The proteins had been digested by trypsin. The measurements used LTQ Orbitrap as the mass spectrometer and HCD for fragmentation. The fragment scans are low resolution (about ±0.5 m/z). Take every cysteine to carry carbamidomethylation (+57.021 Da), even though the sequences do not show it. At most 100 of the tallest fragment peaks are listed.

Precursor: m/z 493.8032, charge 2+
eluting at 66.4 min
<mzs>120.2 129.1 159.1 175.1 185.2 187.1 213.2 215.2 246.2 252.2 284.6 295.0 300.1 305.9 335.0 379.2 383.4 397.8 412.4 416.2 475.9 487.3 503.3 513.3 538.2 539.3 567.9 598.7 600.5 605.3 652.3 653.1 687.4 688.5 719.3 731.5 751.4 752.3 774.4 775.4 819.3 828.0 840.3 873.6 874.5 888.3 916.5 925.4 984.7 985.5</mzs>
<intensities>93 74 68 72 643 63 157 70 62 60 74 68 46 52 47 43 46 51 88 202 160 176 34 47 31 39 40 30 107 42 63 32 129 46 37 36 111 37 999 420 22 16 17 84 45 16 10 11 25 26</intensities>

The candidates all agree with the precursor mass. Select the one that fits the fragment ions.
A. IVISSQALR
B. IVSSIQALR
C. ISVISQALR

Answer: B
Matched fragment ions of the b and y series: 5 for A, 8 for B and 5 for C.

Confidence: 98%
Peak annotations:
  175.1 y1
  185.2 a2
  213.2 b2
  300.1 b3
  487.3 y4
  600.5 y5
  687.4 y6
  688.5 y6 isotope
  774.4 y7
  775.4 y7 isotope
  873.6 y8
  874.5 y8 isotope